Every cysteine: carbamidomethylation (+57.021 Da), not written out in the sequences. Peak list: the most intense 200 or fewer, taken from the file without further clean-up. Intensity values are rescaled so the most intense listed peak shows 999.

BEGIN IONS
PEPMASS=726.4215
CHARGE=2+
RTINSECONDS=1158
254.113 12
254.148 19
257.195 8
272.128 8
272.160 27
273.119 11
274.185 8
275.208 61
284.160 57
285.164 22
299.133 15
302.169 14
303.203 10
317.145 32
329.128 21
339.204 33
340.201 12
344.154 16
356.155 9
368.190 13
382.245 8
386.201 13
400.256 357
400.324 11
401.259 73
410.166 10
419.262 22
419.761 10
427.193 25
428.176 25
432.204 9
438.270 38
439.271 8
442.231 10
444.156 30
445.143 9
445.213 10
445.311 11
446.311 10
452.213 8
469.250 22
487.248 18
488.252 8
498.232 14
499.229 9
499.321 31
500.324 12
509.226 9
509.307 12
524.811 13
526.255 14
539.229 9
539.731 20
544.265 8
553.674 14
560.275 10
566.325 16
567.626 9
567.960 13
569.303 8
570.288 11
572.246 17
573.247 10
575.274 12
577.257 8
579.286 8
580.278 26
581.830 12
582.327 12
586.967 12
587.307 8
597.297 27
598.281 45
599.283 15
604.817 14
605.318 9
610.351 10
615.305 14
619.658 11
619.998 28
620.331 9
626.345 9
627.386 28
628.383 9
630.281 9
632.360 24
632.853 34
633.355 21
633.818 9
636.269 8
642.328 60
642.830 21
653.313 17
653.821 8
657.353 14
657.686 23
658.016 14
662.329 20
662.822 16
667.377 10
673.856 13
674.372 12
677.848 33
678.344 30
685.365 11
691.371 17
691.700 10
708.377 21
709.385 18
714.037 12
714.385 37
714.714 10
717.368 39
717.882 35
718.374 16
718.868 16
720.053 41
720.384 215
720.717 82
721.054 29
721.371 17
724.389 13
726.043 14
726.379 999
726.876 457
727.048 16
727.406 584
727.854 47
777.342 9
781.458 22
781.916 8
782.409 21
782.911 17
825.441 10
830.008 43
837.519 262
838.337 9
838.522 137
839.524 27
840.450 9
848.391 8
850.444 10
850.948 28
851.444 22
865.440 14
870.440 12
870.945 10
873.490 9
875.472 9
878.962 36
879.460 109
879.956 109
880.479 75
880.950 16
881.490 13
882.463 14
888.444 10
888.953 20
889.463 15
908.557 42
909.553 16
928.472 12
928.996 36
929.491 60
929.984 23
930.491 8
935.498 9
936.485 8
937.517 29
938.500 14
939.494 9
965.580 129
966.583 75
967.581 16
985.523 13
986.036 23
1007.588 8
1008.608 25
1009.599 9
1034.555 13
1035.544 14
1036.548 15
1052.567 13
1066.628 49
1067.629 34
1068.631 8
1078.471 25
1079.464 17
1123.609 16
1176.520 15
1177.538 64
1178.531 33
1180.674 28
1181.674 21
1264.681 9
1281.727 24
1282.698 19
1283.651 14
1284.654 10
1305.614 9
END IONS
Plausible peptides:
* AVTNTGAPIQVPVGK [fairly confident, 90%]
Monoisotopic mass: 1450.8144 Da
Intensity explained: 29%
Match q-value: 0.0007
Measured neutral mass: 1450.828 Da
Termini: one end was not made by the enzyme
Residues whose order the peaks leave open: A1-V2, P8-I9, V13-K15
Peak labels: 254.148 [b3-H2O], 272.160 [b3], 273.119 [int. NTG], 299.133 [int. TNT-H2O], 303.203 [y3], 317.145 [int. TNT], 339.204 [int. PIQ], 344.154 [int. NTGA], 368.190 [b4-H2O], 382.245 [y4-H2O], 386.201 [b4], 400.256 [y4], 401.259 [y4 isotope], 419.262 [y8 2+], 419.761 [y8 2+ isotope], 438.270 [int. PIQV], 439.271 [int. PIQV isotope], 487.248 [b5], 488.252 [b5 isotope], 499.321 [y5], 500.324 [y5 isotope], 524.811 [y11-H2O 2+], 526.255 [b6-H2O], 544.265 [b6], 581.830 [y12-H2O 2+], 582.327 [y12-H2O 2+ isotope], 597.297 [b7-H2O], 598.281 [b7-NH3], 599.283 [b7-NH3 isotope], 610.351 [y6-NH3], 615.305 [b7], 627.386 [y6], 632.360 [y13-H2O 2+], 632.853 [y13-NH3 2+], 633.355 [y13-NH3 2+ isotope], 825.441 [b9], 837.519 [y8], 838.522 [y8 isotope], 839.524 [y8 2nd isotope], 908.557 [y9], 909.553 [y9 isotope], 935.498 [b10-H2O], 936.485 [b10-NH3], 965.580 [y10], 966.583 [y10 isotope], 967.581 [y10 2nd isotope], 1034.555 [b11-H2O], 1035.544 [b11-NH3], 1036.548 [b11-NH3 isotope], 1052.567 [b11], 1066.628 [y11], 1067.629 [y11 isotope], 1068.631 [y11 2nd isotope], 1180.674 [y12], 1181.674 [y12 isotope], 1264.681 [y13-NH3], 1281.727 [y13]

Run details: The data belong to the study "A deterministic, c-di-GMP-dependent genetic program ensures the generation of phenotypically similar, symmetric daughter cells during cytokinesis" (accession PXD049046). The material is from Myxococcus xanthus. Recorded for this sample: material: cells; treatment: biotin 100 µM and cephalexin 35 µg/ml; time: 4 h; medium: 1% CTT liquid medium; extract: streptavidin enrichment of biotinylated proteins, on-bead tryptic digest. Proteins were digested with trypsin. Which instrument and fragmentation? Orbitrap Exploris 480 and HCD.